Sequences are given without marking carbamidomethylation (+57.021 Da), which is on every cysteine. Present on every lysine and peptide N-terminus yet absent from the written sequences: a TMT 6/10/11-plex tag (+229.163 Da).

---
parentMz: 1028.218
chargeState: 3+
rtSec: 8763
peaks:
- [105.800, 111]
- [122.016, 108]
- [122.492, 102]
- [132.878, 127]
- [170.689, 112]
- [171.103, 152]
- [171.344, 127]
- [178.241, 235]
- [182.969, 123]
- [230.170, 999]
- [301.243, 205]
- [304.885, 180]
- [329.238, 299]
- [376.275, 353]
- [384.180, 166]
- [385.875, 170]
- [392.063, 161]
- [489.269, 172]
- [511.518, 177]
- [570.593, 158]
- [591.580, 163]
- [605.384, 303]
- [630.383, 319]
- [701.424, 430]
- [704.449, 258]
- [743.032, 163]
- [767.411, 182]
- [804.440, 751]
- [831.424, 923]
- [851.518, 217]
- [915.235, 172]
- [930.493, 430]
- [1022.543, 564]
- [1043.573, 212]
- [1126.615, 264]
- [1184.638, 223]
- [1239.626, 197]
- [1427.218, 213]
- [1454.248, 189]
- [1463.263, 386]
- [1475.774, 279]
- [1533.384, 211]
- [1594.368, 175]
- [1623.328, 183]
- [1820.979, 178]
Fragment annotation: 230.170: cleaved tag, 301.243: a1, 329.238: b1, 376.275: y1, 489.269: b2, 605.384: y3, 704.449: y4, 767.411: y11-NH3^2, 804.440: y12^2, 831.424: b5, 851.518: y5, 930.493: b6, 1022.543: p-NH3^3, 1043.573: b7, 1126.615: y18^2, 1239.626: b20^2, 1475.774: b11
Potential peptides: {"VCNLDVILGFDGSRDQNVFVTQK": "90%"}
PTMs: only the fixed ones
Elemental formula: C130[13C]8H222N34[15N]2O41S
Calculated mass: 3081.6323 Da
Share of listed intensity explained: 56%
Backbone bonds with an ion: 10 of 22
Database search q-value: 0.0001
Neutral mass: 3081.632 Da

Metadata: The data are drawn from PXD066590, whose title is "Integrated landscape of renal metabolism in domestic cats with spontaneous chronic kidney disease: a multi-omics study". Sample: Felis catus. The sample: material: kidney medulla. The digestion used trypsin. MS/MS acquired on Orbitrap Fusion Lumos.